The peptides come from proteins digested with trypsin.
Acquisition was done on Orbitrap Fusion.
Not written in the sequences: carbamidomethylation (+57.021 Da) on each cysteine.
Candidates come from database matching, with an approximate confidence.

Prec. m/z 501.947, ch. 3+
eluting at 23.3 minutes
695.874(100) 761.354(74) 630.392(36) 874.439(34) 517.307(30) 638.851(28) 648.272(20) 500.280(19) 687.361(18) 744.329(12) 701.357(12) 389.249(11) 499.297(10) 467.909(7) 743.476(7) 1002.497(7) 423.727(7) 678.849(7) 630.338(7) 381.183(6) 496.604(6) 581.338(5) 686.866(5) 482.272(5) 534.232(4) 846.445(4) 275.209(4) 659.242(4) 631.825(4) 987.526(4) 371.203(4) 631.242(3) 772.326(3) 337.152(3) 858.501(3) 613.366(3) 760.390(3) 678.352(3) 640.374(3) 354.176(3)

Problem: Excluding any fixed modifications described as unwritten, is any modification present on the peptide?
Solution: No, nothing to report.

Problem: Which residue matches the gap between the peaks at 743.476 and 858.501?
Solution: The peaks are 115.025 apart, matching aspartate (D) with residue mass 115.027.

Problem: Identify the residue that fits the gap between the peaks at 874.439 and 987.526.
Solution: The gap comes to 113.087. The residue that fits is leucine or isoleucine (L/I), residue mass 113.084.

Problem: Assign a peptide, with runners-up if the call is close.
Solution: LNDRFDILQNKK, near certain

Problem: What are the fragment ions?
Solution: 695.874 -> y11++; 761.354 -> b6; 630.392 -> y5; 874.439 -> b7; 517.307 -> y4; 638.851 -> y10++; 500.280 -> y4-NH3; 687.361 -> y11-NH3++; 744.329 -> b6-NH3; 389.249 -> y3; 499.297 -> y4-H2O; 743.476 -> y6; 630.338 -> y10-NH3++; 381.183 -> b6++; 581.338 -> y9++; 686.866 -> y11-H2O++; 534.232 -> int DRFD; 846.445 -> a7; 275.209 -> y2; 987.526 -> b8; 371.203 -> int QNK; 858.501 -> y7; 613.366 -> y5-NH3

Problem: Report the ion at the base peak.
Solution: Identity of m/z 695.874: y11++ - the last 11 residues (NDRFDILQNKK), charge 2+.